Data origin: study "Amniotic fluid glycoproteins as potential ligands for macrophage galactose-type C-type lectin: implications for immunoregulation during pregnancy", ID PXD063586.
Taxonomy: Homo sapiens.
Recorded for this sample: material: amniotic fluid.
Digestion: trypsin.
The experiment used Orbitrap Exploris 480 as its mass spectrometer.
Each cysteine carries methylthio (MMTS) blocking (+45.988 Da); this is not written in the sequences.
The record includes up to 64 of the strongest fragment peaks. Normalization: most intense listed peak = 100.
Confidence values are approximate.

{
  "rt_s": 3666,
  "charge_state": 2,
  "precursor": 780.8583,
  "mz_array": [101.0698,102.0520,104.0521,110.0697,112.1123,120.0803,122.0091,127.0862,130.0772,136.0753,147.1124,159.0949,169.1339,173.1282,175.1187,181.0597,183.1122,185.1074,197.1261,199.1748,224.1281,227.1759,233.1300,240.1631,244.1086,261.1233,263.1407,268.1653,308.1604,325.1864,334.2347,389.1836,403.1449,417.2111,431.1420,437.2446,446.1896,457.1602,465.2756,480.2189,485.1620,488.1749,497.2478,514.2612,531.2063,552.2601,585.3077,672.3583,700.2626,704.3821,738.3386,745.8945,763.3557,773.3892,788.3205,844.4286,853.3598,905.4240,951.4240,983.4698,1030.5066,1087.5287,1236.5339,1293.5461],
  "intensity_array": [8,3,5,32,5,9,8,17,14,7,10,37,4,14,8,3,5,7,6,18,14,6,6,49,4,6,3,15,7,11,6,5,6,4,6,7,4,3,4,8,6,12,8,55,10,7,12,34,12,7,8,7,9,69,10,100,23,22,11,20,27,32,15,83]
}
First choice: [Delta:H(2)C(2)]-QLGCGWATSAPGNAR - 0.80
Precursor neutral mass: 1559.702 Da
Marked peaks:
y9 844.4286
y13 1293.5461
y8 773.3892
y11 1087.5287
y10 1030.5066
a1 127.0862
b2 268.1653
y12 1236.5339
y6 585.3077
b6-NH3 700.2626
b3 325.1864
b5 531.2063
b7 788.3205
y5-NH3 497.2478
y1 175.1187
immonium Q 101.0698
b3-NH3 308.1604
internal-GW 244.1086
b4-NH3 457.1602